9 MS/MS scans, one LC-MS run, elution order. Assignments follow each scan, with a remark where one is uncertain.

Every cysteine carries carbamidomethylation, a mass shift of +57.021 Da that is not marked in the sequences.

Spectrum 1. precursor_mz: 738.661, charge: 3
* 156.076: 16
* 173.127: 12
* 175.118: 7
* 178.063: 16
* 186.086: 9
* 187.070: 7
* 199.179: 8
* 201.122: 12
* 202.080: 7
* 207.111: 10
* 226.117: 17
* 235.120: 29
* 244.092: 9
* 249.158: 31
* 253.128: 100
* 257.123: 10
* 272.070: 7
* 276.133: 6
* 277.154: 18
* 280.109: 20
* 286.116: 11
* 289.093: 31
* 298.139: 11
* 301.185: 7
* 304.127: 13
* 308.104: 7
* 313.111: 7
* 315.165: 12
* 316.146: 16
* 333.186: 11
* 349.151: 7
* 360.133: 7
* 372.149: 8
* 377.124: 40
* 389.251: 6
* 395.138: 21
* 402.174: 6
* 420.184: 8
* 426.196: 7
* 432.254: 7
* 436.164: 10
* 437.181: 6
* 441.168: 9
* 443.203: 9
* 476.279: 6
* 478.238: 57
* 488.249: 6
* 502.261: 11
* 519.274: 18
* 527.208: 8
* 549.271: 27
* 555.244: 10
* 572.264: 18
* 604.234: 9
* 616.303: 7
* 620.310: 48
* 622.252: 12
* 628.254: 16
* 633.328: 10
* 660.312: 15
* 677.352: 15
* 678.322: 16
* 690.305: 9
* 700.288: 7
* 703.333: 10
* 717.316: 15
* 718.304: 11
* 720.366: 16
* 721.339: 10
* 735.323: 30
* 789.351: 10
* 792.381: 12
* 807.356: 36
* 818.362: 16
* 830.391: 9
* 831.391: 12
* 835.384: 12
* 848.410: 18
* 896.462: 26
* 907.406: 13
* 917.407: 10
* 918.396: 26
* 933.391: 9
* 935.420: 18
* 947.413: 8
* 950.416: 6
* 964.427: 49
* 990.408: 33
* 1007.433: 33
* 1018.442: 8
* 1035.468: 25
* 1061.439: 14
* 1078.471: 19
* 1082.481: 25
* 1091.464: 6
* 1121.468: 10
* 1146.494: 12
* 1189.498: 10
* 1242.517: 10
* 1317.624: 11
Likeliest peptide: LSDAGQYLCQAGDDSNSNK(carb)K - 0.90
Fragment annotation:
- 173.127: a2+
- 201.122: b2+
- 244.092: internal-DAG
- 257.123: internal-AGQ
- 298.139: b3-H2O+
- 301.185: y2-NH3+
- 316.146: b3+
- 349.151: internal-GQY
- 360.133: internal-CQA
- 372.149: internal-DAGQ
- 420.184: internal-AGQY
- 426.196: b5-H2O+
- 432.254: y3+
- 437.181: internal-YLC
- 502.261: y4-NH3+
- 555.244: b6-NH3+
- 572.264: b6+
- 616.303: y5-NH3+
- 633.328: y5+
- 703.333: y6-NH3+
- 717.316: b7-H2O+
- 718.304: b7-NH3+
- 720.366: y6+
- 735.323: b7+
- 818.362: y7-NH3+
- 831.391: b8-NH3+
- 835.384: y7+
- 848.410: b8+
- 933.391: y8-NH3+
- 950.416: y8+
- 990.408: y9-NH3+
- 1007.433: y9+
- 1061.439: y10-NH3+
- 1078.471: y10+
- 1189.498: y11-NH3+

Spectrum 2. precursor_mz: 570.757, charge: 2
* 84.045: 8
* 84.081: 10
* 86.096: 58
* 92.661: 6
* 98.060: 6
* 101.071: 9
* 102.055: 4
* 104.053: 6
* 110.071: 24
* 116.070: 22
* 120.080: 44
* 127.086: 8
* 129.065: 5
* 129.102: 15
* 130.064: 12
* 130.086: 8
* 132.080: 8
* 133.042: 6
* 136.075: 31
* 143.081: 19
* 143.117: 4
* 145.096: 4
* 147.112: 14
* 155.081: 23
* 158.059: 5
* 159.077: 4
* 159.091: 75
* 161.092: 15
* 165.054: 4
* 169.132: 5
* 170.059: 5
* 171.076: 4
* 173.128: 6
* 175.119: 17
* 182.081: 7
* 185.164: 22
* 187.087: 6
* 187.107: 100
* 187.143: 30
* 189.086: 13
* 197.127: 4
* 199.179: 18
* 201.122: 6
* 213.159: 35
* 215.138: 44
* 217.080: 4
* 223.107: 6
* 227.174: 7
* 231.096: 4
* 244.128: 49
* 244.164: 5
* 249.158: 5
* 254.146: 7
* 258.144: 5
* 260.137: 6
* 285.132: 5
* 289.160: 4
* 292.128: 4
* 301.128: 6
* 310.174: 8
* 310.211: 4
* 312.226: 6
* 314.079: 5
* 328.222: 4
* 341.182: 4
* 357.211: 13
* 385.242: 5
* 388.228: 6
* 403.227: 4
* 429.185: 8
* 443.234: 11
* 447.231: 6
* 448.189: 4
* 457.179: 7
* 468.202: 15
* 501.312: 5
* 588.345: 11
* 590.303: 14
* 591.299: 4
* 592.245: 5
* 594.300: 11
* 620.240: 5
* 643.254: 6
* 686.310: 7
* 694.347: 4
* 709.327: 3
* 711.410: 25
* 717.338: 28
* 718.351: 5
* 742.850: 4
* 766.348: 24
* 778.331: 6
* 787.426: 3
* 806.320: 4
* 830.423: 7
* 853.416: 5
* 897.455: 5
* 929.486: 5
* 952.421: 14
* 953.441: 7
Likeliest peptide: STWGDFHYK - 0.95
Fragment annotation:
- 84.081: immonium K-NH3
- 110.071: immonium H
- 120.080: immonium F
- 129.102: y1-H2O+
- 130.086: y1-NH3+
- 136.075: immonium Y
- 147.112: y1+
- 159.091: immonium W
- 161.092: a2+
- 171.076: b2-H2O+
- 189.086: b2+
- 310.174: y2+
- 447.231: y3+
- 457.179: internal-GDFH
- 468.202: y7-NH3++
- 594.300: y4+
- 709.327: y5+
- 766.348: y6+
- 952.421: y7+

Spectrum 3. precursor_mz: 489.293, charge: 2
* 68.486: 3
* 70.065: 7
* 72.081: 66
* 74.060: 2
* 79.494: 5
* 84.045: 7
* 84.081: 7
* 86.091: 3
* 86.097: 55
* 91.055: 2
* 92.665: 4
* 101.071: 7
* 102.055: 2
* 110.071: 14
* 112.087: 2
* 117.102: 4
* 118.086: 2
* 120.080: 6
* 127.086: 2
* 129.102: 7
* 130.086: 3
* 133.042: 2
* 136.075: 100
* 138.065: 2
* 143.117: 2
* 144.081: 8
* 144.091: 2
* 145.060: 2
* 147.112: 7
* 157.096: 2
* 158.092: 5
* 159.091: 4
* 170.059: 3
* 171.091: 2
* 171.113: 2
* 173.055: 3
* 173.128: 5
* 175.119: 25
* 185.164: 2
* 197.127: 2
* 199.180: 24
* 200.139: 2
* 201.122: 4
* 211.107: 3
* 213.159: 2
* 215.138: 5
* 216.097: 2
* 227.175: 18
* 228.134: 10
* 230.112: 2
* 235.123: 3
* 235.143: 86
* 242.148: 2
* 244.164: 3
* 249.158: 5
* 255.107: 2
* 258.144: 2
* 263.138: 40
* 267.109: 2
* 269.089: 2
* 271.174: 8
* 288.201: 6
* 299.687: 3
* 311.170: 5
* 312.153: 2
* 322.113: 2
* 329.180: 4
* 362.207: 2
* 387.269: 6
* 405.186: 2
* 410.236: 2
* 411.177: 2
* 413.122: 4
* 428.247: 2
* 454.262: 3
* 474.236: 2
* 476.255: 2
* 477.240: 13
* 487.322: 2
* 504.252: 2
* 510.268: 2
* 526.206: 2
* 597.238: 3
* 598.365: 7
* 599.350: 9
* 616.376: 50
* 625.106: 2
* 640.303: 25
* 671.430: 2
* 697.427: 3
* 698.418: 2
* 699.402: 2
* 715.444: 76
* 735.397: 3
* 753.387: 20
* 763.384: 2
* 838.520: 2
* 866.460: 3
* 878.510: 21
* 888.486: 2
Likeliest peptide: VYVQTVLR - 0.99
Fragment annotation:
- 72.081: immonium V
- 74.060: immonium T
- 84.045: immonium Q-NH3
- 86.097: immonium L/I
- 101.071: immonium Q
- 112.087: immonium R-NH3
- 136.075: immonium Y
- 158.092: y1-NH3+
- 173.128: internal-TV-CO
- 175.119: y1+
- 185.164: internal-VL-CO
- 200.139: internal-VQ-CO
- 201.122: internal-TV
- 213.159: internal-VL
- 228.134: internal-VQ
- 230.112: internal-QT
- 235.143: a2+
- 263.138: b2+
- 271.174: y2-NH3+
- 288.201: y2+
- 299.687: y5-H2O++
- 311.170: internal-VQT-H2O
- 329.180: internal-VQT
- 362.207: b3+
- 387.269: y3+
- 428.247: internal-VQTV
- 598.365: y5-H2O+
- 599.350: y5-NH3+
- 616.376: y5+
- 697.427: y6-H2O+
- 698.418: y6-NH3+
- 715.444: y6+
- 878.510: y7+

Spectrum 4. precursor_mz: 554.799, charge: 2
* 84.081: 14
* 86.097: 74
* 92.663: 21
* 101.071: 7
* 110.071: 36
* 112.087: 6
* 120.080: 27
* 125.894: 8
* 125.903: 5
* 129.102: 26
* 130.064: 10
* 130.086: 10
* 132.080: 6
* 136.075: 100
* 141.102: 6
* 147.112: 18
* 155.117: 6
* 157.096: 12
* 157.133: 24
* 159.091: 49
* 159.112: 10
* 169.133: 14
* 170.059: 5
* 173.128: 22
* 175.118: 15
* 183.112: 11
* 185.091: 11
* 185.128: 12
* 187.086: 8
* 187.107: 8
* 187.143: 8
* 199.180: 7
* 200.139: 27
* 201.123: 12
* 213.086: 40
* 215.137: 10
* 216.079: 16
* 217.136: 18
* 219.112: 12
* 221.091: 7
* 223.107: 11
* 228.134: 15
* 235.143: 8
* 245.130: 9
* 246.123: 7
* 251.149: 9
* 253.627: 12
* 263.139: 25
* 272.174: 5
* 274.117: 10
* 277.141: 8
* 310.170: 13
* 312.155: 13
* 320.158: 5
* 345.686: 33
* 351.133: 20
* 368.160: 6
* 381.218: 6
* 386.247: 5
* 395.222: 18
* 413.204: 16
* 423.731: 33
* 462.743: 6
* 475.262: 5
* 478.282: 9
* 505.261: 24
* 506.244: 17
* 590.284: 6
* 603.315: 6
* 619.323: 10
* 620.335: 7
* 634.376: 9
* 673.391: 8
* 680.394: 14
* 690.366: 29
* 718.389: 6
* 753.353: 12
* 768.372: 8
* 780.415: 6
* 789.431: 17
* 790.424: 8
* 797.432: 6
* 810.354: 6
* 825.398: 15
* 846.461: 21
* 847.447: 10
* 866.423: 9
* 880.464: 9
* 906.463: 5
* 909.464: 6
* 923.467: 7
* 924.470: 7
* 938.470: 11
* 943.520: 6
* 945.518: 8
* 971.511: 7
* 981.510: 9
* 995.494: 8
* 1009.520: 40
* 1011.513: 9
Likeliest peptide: YVGWKK(carb)ER - 0.80; else YVGWK(carb)KER - 0.05
Fragment annotation, taking the likeliest candidate:
- 84.081: immonium K-NH3
- 112.087: immonium R-NH3
- 136.075: immonium Y
- 159.091: immonium W
- 175.118: y1+
- 235.143: a2+
- 245.130: b2-H2O+
- 263.139: b2+
- 320.158: b3+
- 395.222: y5++
- 423.731: y6++
- 475.262: y3+
- 506.244: b4+
- 789.431: y5+
- 846.461: y6+
- 945.518: y7+

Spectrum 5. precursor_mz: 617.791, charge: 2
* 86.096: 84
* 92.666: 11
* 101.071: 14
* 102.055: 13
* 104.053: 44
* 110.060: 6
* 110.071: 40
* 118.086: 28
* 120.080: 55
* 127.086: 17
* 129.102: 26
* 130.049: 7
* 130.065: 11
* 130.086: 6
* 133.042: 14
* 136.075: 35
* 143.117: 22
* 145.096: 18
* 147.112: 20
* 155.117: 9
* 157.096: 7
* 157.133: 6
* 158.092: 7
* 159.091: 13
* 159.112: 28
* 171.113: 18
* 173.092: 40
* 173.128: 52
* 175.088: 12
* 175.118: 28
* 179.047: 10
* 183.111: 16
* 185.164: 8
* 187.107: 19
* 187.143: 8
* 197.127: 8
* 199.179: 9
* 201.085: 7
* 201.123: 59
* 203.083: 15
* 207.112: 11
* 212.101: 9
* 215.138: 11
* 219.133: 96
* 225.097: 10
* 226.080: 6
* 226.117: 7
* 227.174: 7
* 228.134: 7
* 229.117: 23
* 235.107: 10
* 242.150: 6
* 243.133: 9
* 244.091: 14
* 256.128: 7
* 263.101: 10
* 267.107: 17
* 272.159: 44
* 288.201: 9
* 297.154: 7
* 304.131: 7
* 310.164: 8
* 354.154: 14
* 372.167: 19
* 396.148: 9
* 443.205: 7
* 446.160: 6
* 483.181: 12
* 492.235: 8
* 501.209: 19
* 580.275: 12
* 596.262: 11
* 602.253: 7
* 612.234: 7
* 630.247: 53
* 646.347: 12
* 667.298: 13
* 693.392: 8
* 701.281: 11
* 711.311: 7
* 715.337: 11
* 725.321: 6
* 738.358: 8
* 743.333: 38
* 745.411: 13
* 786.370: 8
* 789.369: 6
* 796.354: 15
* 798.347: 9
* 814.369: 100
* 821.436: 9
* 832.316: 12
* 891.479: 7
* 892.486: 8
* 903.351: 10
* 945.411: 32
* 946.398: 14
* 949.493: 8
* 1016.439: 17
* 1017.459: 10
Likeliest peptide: FSHEEIAMATV - 0.99
Fragment annotation:
- 86.096: immonium L/I
- 102.055: immonium E
- 104.053: immonium M
- 110.071: immonium H
- 118.086: y1+
- 120.080: immonium F
- 145.096: internal-AT-CO
- 173.092: internal-AT
- 175.088: internal-AM-CO
- 201.123: y2-H2O+
- 203.083: internal-AM
- 207.112: a2+
- 215.138: internal-EI-CO
- 219.133: y2+
- 225.097: internal-SH
- 235.107: b2+
- 243.133: internal-EI
- 267.107: internal-HE
- 272.159: y3-H2O+
- 304.131: internal-MAT
- 354.154: b3-H2O+
- 372.167: b3+
- 396.148: internal-HEE
- 483.181: internal-SHEE
- 501.209: b4+
- 602.253: a5+
- 612.234: b5-H2O+
- 630.247: b5+
- 715.337: a6+
- 725.321: b6-H2O+
- 743.333: b6+
- 786.370: a7+
- 796.354: b7-H2O+
- 814.369: b7+
- 945.411: b8+
- 1016.439: b9+

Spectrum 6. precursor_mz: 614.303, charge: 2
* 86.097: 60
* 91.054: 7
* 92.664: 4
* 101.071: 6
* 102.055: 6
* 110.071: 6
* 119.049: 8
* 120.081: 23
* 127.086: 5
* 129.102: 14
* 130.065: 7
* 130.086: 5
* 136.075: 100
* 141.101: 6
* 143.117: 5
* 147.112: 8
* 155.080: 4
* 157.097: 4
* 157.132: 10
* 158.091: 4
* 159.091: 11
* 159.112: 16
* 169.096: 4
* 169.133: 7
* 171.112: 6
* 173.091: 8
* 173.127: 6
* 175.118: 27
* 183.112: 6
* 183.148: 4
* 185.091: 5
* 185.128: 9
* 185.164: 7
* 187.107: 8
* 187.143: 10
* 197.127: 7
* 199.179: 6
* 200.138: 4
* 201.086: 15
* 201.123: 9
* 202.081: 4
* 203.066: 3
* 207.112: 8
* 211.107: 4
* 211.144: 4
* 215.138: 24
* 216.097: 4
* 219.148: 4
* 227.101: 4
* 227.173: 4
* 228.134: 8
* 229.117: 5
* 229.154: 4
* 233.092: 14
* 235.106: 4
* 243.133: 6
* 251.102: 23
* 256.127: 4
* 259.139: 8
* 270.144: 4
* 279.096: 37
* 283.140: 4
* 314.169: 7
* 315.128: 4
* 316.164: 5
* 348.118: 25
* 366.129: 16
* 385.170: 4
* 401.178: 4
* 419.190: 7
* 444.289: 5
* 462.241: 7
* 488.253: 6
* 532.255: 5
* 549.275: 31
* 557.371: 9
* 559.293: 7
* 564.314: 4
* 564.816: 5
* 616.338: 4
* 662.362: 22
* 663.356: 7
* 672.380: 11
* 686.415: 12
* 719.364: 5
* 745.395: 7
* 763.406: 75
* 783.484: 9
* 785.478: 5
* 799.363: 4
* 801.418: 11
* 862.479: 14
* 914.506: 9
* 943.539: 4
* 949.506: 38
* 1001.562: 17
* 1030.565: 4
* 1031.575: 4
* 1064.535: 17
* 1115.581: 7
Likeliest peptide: YDSVTISWTR - 0.99
Fragment annotation:
- 86.097: immonium L/I
- 136.075: immonium Y
- 158.091: y1-NH3+
- 159.091: immonium W
- 159.112: internal-SV-CO
- 169.096: internal-SV-H2O
- 173.127: internal-VT-CO
- 175.118: y1+
- 183.112: internal-VT-H2O
- 187.107: internal-SV
- 187.143: internal-TI-CO
- 197.127: internal-TI-H2O
- 201.123: internal-VT
- 203.066: internal-DS
- 215.138: internal-TI
- 251.102: a2+
- 259.139: y2-NH3+
- 279.096: b2+
- 348.118: b3-H2O+
- 366.129: b3+
- 462.241: y3+
- 532.255: y4-NH3+
- 549.275: y4+
- 662.362: y5+
- 745.395: y6-H2O+
- 763.406: y6+
- 862.479: y7+
- 949.506: y8+
- 1064.535: y9+

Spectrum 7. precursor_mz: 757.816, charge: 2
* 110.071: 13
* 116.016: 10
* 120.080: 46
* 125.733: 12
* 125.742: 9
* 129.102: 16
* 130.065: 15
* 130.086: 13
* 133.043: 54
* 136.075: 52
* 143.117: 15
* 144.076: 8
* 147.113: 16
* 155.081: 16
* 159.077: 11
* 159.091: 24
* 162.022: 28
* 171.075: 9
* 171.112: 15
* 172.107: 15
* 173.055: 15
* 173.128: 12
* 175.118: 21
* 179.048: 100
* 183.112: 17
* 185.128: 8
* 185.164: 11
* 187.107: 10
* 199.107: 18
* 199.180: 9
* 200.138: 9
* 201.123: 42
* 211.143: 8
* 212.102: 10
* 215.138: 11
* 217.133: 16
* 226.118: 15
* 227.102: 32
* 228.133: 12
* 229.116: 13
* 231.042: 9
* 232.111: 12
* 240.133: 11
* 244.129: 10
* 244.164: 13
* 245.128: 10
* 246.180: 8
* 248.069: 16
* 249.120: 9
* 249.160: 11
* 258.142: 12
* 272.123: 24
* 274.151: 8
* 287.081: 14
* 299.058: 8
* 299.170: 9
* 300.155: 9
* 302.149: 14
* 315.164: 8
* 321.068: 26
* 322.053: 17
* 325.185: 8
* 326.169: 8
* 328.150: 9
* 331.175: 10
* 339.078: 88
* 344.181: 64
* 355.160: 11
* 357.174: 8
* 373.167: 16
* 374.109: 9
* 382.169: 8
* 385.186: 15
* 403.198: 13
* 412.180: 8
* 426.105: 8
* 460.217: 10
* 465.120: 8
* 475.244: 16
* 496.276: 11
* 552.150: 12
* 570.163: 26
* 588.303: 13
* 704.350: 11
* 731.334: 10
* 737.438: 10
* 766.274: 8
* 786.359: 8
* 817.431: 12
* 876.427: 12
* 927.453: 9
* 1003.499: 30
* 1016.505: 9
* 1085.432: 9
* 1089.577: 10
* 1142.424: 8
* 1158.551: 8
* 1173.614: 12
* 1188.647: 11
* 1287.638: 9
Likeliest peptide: DGVTGPGFTLSGSCC - 0.99
Fragment annotation:
- 120.080: immonium F
- 133.043: immonium C(cam)
- 173.055: b2+
- 179.048: y1+
- 212.102: internal-GPG
- 240.133: internal-GVT-H2O
- 244.129: a3+
- 258.142: internal-GVT
- 272.123: b3+
- 302.149: internal-PGF
- 315.164: internal-GVTG
- 321.068: y2-H2O+
- 339.078: y2+
- 355.160: b4-H2O+
- 373.167: b4+
- 403.198: internal-PGFT
- 412.180: b5-H2O+
- 426.105: y3+
- 465.120: y4-H2O+
- 552.150: y5-H2O+
- 570.163: y5+
- 731.334: b8+
- 766.274: y7-H2O+
- 927.453: b10-H2O+
- 1085.432: y10+

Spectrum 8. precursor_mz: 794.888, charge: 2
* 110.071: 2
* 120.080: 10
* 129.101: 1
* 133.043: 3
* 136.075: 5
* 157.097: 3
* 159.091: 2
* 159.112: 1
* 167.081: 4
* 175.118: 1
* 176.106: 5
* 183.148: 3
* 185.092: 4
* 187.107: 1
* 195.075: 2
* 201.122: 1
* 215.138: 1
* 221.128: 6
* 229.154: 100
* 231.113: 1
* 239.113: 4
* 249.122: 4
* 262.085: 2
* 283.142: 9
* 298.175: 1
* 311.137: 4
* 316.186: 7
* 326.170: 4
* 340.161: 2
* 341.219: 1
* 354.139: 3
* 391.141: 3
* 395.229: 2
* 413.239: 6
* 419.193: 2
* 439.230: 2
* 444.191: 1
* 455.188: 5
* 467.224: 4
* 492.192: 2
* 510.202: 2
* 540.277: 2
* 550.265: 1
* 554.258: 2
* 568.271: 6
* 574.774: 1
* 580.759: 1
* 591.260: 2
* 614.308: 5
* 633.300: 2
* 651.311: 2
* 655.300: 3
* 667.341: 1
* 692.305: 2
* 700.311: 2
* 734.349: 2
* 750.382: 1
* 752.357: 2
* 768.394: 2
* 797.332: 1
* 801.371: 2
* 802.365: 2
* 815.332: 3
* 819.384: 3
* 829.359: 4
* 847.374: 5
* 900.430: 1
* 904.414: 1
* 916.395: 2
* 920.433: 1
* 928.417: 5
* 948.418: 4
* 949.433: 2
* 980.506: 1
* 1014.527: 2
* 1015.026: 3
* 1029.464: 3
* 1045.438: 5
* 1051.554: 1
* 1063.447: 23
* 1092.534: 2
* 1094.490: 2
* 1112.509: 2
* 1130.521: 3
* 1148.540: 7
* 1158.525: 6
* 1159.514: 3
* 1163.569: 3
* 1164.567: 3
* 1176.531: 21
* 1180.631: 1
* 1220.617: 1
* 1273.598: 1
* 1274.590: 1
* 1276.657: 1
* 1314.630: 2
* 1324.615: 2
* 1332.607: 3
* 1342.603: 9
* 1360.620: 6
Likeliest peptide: FTCTVTHTDLPSPL - 0.99
Fragment annotation:
- 110.071: immonium H
- 120.080: immonium F
- 133.043: immonium C(cam)
- 157.097: internal-PS-CO
- 167.081: internal-PS-H2O
- 185.092: internal-PS
- 201.122: internal-TV
- 221.128: a2+
- 229.154: y2+
- 231.113: b2-H2O+
- 239.113: internal-TH
- 249.122: b2+
- 262.085: internal-TC
- 298.175: y3-H2O+
- 316.186: y3+
- 326.170: internal-DLP
- 340.161: internal-THT
- 354.139: internal-HTD
- 391.141: b3-H2O+
- 395.229: y4-H2O+
- 413.239: y4+
- 439.230: internal-TVTH
- 455.188: internal-THTD
- 467.224: internal-HTDL
- 492.192: b4-H2O+
- 510.202: b4+
- 591.260: b5-H2O+
- 692.305: b6-H2O+
- 819.384: a7+
- 829.359: b7-H2O+
- 847.374: b7+
- 920.433: a8+
- 948.418: b8+
- 980.506: y9+
- 1045.438: b9-H2O+
- 1063.447: b9+
- 1148.540: a10+
- 1158.525: b10-H2O+
- 1176.531: b10+
- 1180.631: y11+
- 1273.598: b11+
- 1274.590: b11+ isotope
- 1342.603: b12-H2O+
- 1360.620: b12+

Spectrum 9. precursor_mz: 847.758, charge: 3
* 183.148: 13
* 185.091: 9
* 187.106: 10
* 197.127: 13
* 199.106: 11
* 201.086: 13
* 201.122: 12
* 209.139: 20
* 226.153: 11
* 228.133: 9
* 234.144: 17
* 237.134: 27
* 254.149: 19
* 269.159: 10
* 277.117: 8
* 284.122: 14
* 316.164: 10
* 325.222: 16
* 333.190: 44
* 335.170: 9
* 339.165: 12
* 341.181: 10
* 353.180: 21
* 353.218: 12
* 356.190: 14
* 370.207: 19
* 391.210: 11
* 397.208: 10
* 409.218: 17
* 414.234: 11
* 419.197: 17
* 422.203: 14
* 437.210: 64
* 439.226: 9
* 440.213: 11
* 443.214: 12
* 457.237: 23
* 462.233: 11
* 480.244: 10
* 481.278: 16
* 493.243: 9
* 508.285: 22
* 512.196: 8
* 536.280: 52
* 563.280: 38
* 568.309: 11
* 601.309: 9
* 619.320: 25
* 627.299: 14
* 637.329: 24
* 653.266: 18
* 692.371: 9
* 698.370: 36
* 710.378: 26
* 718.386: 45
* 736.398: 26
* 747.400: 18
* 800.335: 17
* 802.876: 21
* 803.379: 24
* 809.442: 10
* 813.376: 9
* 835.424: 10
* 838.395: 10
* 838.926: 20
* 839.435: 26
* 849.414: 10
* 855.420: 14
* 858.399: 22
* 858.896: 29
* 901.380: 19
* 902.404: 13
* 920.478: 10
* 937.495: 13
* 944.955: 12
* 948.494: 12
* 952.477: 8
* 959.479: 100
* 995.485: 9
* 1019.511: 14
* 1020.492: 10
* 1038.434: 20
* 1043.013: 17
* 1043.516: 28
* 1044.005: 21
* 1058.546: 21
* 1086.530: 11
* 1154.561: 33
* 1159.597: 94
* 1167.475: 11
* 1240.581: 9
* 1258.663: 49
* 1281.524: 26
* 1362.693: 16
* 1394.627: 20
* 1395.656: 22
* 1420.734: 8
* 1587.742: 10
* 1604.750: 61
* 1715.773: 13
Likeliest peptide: TPK(carb)SPVGVQPILNEHTFCAGMSK - 0.65; else (carb)-TPKSPVGVQPILNEHTFCAGMSK - 0.20
Fragment annotation, taking the likeliest candidate:
- 199.106: b2+
- 234.144: y2+
- 254.149: internal-PVG
- 341.181: internal-SPVG
- 353.180: b3-NH3+
- 353.218: internal-PVGV
- 356.190: internal-PK(carb)S
- 370.207: b3+
- 422.203: y4+
- 439.226: b4-H2O+
- 440.213: b4-NH3+
- 457.237: b4+
- 493.243: y5+
- 536.280: b5-H2O+
- 653.266: y6+
- 692.371: b7-H2O+
- 710.378: b7+
- 800.335: y7+
- 802.876: y14++
- 803.379: y14++ isotope
- 809.442: b8+
- 858.399: y15-NH3++
- 858.896: y15-NH3++ isotope
- 901.380: y8+
- 920.478: b9-NH3+
- 937.495: b9+
- 944.955: y17++
- 1038.434: y9+
- 1043.013: y19++
- 1043.516: y19++ isotope
- 1086.530: y20++
- 1154.561: b21++
- 1167.475: y10+
- 1281.524: y11+
- 1394.627: y12+
- 1587.742: y14-NH3+
- 1604.750: y14+
- 1715.773: y15-NH3+

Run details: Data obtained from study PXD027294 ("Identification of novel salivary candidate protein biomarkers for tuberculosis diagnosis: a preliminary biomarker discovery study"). The analysed material came from Homo sapiens. Conditions of this sample: material: saliva. Proteolysis was carried out with trypsin. Peptides were fragmented with HCD and the spectra were recorded on Q Exactive.